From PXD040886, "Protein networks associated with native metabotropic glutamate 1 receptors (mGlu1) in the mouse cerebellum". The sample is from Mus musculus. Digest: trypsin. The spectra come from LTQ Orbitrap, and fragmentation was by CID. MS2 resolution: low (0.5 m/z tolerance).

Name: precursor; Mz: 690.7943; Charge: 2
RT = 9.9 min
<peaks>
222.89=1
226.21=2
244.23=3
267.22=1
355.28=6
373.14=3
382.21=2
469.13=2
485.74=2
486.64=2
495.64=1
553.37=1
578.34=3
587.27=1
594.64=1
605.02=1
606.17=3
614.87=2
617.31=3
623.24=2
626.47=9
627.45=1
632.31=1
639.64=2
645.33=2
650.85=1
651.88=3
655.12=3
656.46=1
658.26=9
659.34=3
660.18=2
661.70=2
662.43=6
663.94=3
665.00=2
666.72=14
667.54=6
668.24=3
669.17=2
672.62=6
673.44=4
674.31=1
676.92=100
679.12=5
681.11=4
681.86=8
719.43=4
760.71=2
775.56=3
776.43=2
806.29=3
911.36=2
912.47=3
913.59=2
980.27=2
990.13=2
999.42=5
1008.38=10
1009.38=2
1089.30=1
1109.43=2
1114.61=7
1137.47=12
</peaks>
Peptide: M[Oxidation]HD[Dehydrated]SHLSSDEPK (0.45)
Precursor neutral mass: 1379.574 Da
Annotated peaks: 244.23 = y2, 355.28 = y3-18, 373.14 = y3, 382.21 = b3, 578.34 = a5, 606.17 = b5, 617.31 = y11^2, 645.33 = y6-17, 662.43 = y6, 681.86 = precursor-18^2, 719.43 = b6, 775.56 = y7, 776.43 = y7 M+1, 806.29 = b7, 912.47 = y8, 913.59 = y8 M+1, 999.42 = y9, 1008.38 = b9, 1009.38 = b9 M+1, 1137.47 = b10